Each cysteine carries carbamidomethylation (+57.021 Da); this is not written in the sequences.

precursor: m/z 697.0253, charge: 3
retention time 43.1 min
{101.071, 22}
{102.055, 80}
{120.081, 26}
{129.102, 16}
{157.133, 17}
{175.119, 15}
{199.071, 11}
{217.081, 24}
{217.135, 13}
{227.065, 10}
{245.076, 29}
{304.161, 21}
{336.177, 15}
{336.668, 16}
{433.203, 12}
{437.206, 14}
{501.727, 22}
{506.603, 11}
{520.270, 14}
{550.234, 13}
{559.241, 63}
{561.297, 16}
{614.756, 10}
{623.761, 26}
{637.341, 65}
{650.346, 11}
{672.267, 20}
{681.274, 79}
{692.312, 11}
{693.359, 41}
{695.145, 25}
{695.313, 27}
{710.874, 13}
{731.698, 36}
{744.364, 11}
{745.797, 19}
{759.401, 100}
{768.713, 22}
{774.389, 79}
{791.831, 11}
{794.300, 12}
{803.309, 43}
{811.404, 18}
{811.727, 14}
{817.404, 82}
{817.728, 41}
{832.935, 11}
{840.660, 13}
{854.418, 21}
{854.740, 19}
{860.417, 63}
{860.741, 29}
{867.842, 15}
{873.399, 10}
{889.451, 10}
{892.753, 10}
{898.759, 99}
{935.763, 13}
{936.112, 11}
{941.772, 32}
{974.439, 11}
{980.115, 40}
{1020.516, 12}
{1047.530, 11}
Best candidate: ALQKIMDNQSEQLEGKEK
Est. probability: 60%
Matched peaks:
{101.071, 22} [imm(Q)]
{102.055, 80} [imm(E)]
{120.081, 26} [unassigned]
{129.102, 16} [y1-18]
{157.133, 17} [a2]
{175.119, 15} [unassigned]
{199.071, 11} [unassigned]
{217.081, 24} [unassigned]
{217.135, 13} [unassigned]
{227.065, 10} [unassigned]
{245.076, 29} [unassigned]
{304.161, 21} [unassigned]
{336.177, 15} [unassigned]
{336.668, 16} [unassigned]
{433.203, 12} [unassigned]
{437.206, 14} [unassigned]
{501.727, 22} [unassigned]
{506.603, 11} [unassigned]
{520.270, 14} [unassigned]
{550.234, 13} [unassigned]
{559.241, 63} [unassigned]
{561.297, 16} [unassigned]
{614.756, 10} [unassigned]
{623.761, 26} [unassigned]
{637.341, 65} [unassigned]
{650.346, 11} [unassigned]
{672.267, 20} [unassigned]
{681.274, 79} [unassigned]
{692.312, 11} [unassigned]
{693.359, 41} [unassigned]
{695.145, 25} [unassigned]
{695.313, 27} [unassigned]
{710.874, 13} [unassigned]
{731.698, 36} [unassigned]
{744.364, 11} [unassigned]
{745.797, 19} [unassigned]
{759.401, 100} [unassigned]
{768.713, 22} [unassigned]
{774.389, 79} [unassigned]
{791.831, 11} [unassigned]
{794.300, 12} [unassigned]
{803.309, 43} [unassigned]
{811.404, 18} [unassigned]
{811.727, 14} [unassigned]
{817.404, 82} [unassigned]
{817.728, 41} [unassigned]
{832.935, 11} [unassigned]
{840.660, 13} [unassigned]
{854.418, 21} [unassigned]
{854.740, 19} [unassigned]
{860.417, 63} [unassigned]
{860.741, 29} [unassigned]
{867.842, 15} [unassigned]
{873.399, 10} [unassigned]
{889.451, 10} [unassigned]
{892.753, 10} [unassigned]
{898.759, 99} [unassigned]
{935.763, 13} [unassigned]
{936.112, 11} [unassigned]
{941.772, 32} [unassigned]
{974.439, 11} [unassigned]
{980.115, 40} [unassigned]
{1020.516, 12} [unassigned]
{1047.530, 11} [y9]

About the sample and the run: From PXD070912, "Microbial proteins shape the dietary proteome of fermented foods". Peptides were generated by digestion with trypsin. Instrument used: Orbitrap Exploris 480. Fragmentation used: HCD.